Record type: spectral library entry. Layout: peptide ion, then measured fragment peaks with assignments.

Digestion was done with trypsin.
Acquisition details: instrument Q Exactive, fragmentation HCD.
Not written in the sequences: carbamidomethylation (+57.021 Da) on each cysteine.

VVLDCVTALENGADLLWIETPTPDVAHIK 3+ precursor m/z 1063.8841
110.071 9 imm. H
120.080 7
132.080 10
133.042 11 imm. C(cam)
159.090 82 imm. W
171.112 8 internal VA
171.148 90 a2+
199.107 8 internal TP
199.143 100 b2+
201.122 10 internal VT
203.084 7
209.103 9 internal AH
213.086 8 internal PD
213.158 7 internal VL
216.096 10 internal EN-CO
229.116 11 internal LD
232.109 8 internal CV-CO
243.132 11 internal LE
244.091 8 internal EN
251.149 9 internal HI
260.104 12 internal CV
260.196 8 y2+
268.163 10
272.175 26 internal LW-CO
276.062 12 internal DC
284.122 14
298.138 15
300.170 21 internal LW
312.225 10 b3+
328.185 10 internal VLD
343.139 8
358.132 13 internal NGAD
367.232 8
375.128 10 internal DCV
383.187 12 internal PDVA
389.146 23 internal LDC
397.204 13 internal TPTP
397.253 17 y3+
427.252 14 b4+
458.166 8
468.289 17 y4+
469.162 7
474.195 8
487.172 9
488.218 10
496.271 11
567.354 18 y5+
573.263 7
587.283 15 b5+
600.257 10
686.346 10 b6+
759.365 7
772.342 8
779.436 28 y7+
831.423 8
858.429 10 b8+
880.470 7
977.533 51 y9+
1078.580 25 y10+
1189.610 12 y11-H2O+
1207.622 26 y11+
1320.702 16 y12+
1506.770 14 y13+
1507.791 9
Conf.: 0.99

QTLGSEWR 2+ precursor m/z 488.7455
101.071 14 a1+
102.055 8 imm. E
112.087 5 imm. R-NH3
120.080 52
129.065 12
129.102 21
130.064 6
130.086 14
136.075 15
140.069 24
141.101 6
147.112 9
157.096 8
158.092 11 y1-NH3+
159.091 14 imm. W
165.102 5
167.080 7
168.076 8
169.096 7
171.113 5 internal LG
172.113 6
175.118 42 y1+
179.897 4
184.107 39
185.091 30
186.122 10
187.143 7
194.091 19
202.117 8 a2+
212.101 31 b2-H2O+
213.086 8 b2-NH3+
217.135 10
219.148 9
230.112 10 b2+
256.092 5
260.135 5
272.170 51
280.164 15
298.114 5
307.175 7
308.158 7
344.171 6 y2-NH3+
361.196 67 y2+
414.968 5
415.673 4
419.238 6
431.299 5
465.716 5
470.731 7
479.737 39 p-H2O++
511.277 5
515.661 5
534.263 9
577.267 18 y4+
616.284 9 b6+
634.291 100 y5+
634.389 5
663.300 6
718.674 5
747.371 36 y6+
750.341 33
791.044 6
848.420 7 y7+
Conf.: 0.99

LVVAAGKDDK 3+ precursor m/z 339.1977
101.107 4 imm. K
102.055 5
115.086 11 internal AA-CO
120.080 26
129.066 5 internal AG
129.102 90 y1-H2O+
130.086 32 y1-NH3+
136.075 19
141.102 5
143.081 9 internal AA
143.117 57 internal VA-CO
147.112 35 y1+
159.111 5
166.085 8
167.081 5
171.112 42 internal VA
171.148 73 internal VV-CO
175.118 12
185.164 100 a2+
186.123 35 internal GK
197.128 35
199.107 4
199.143 19 internal VV
213.159 16 b2+
215.138 8
225.122 10
226.116 11
244.128 6 y2-H2O+
244.165 6
245.113 5 y2-NH3+
257.160 10 internal AGK
262.138 51 y2+
267.144 4
270.179 5 internal VVA
278.151 6
281.644 6 y5++
293.893 8
301.149 5 internal GKD
305.181 5
317.162 12 y6++
328.198 5 internal AAGK
352.681 16 y7++
353.178 4
354.173 4
359.153 8 y3-H2O+
372.186 14 internal AGKD
377.164 22 y3+
402.215 6 y8++
416.175 9 internal GKDD
425.213 6
436.220 7
443.222 19
487.208 12
514.219 7
531.320 4
542.290 6
558.245 10
562.279 28 y5+
565.255 5
615.306 5 y6-H2O+
633.317 52 y6+
686.337 5 y7-H2O+
704.353 62 y7+
803.419 4 y8+
Conf.: 0.99

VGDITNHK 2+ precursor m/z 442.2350
102.054 16
110.071 52 imm. H
126.055 40
127.086 10
129.102 100 a2+
130.086 32 y1-NH3+
131.081 22
136.075 8
141.101 9
143.117 70
145.060 17
147.112 42 y1+
153.102 11
157.096 39 b2+
159.076 10
171.076 61
171.113 14
173.054 9
175.118 26
181.060 38
182.045 10
183.076 11
189.086 24
199.070 40
199.106 12
200.138 9
201.123 22
216.134 18
230.076 8
234.144 57
252.108 13
256.091 9
266.159 20 y2-H2O+
272.122 31 b3+
284.171 40 y2+
286.139 13 internal GDI
305.148 9
306.675 9 y5++
312.165 15
317.180 17
341.180 17
353.154 12 internal TNH
364.191 8 y6++
381.179 27
384.186 10 y7-NH3++
392.698 22 y7++
398.213 16 y3+
432.207 55
482.231 11 y4-NH3+
489.236 8
496.205 76
499.260 36 y4+
545.291 8
576.291 9
602.307 18
609.283 9
610.283 13
612.339 21 y5+
647.332 10
666.311 17
727.367 14 y6+
767.373 14
784.390 61 y7+
847.086 9
Conf.: 0.99

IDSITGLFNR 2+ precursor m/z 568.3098
100.834 3
110.071 9
120.081 34 imm. F
129.102 5
130.086 6
136.075 16
143.081 4
143.118 5 internal GL-CO
147.113 6
155.118 4
157.133 7
158.092 8 y1-NH3+
159.076 2 internal TG
169.097 2
171.113 4 internal GL
173.128 34
175.118 21 y1+
183.113 17
185.165 3
187.143 4 internal IT-CO
191.084 2
197.129 4 internal IT-H2O
201.123 36 a2+
203.066 8 internal DS
215.139 6 internal IT
219.080 4
219.149 3
229.118 58 b2+
231.097 4
249.160 3
255.108 4
262.119 3 internal FN
270.146 8
272.134 7 y2-NH3+
272.160 5 internal ITG
284.160 2 internal SIT-H2O
289.162 3 y2+
298.139 40 b3-H2O+
302.170 3 internal SIT
316.150 27 b3+
330.164 3
341.179 3
360.199 3
365.218 5
383.230 13
399.185 4
401.239 3
402.176 3
419.204 6 y3-NH3+
436.229 13 y3+
445.246 6 y8-H2O++
549.309 6 y4+
589.308 3 y5-NH3+
606.334 41 y5+
649.792 4
690.360 4 y6-NH3+
703.413 3
707.381 100 y6+
817.429 4
820.464 13 y7+
821.457 4
907.498 36 y8+
966.375 2
1022.525 18 y9+
Conf.: 0.99